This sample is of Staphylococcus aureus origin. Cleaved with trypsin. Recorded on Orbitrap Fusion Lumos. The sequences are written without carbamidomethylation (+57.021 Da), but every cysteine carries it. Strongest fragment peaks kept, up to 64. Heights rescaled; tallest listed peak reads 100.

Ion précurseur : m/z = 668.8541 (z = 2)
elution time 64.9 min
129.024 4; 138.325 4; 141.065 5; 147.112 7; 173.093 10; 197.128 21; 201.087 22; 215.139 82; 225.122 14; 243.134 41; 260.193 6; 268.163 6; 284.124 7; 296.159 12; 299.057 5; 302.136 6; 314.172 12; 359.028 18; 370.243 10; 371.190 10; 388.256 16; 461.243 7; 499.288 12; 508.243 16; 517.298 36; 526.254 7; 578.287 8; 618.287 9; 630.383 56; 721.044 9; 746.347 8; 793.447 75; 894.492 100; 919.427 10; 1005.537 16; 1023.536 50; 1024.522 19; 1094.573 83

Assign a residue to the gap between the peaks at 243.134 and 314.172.
The gap amounts to 71.038; the matching residue is alanine (A) at residue mass 71.037.

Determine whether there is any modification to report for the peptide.
None to report.

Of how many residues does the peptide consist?
The peptide is 11 residues long.

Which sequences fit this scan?
  ELAETYIEQLK	99%

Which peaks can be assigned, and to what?
y1 147.112, internal-AE-CO 173.093, internal-AE 201.087, a2 215.139, b2-H2O 225.122, b2 243.134, internal-AET-H2O 284.124, b3-H2O 296.159, internal-AET 302.136, b3 314.172, y3-H2O 370.243, internal-IEQ 371.190, y3 388.256, y4-H2O 499.288, y4 517.298, b5-H2O 526.254, y5 630.383, y6 793.447, y7 894.492, y8 1023.536, y9 1094.573

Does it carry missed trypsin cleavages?
None.

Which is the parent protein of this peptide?
Peptide methionine sulfoxide reductase MsrA 1 (msrA1, P0A081), residues 108 to 118.

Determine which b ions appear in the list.
b2 and b3.

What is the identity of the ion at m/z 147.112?
m/z 147.112 corresponds to y1, i.e. the last residue (K), charge 1+.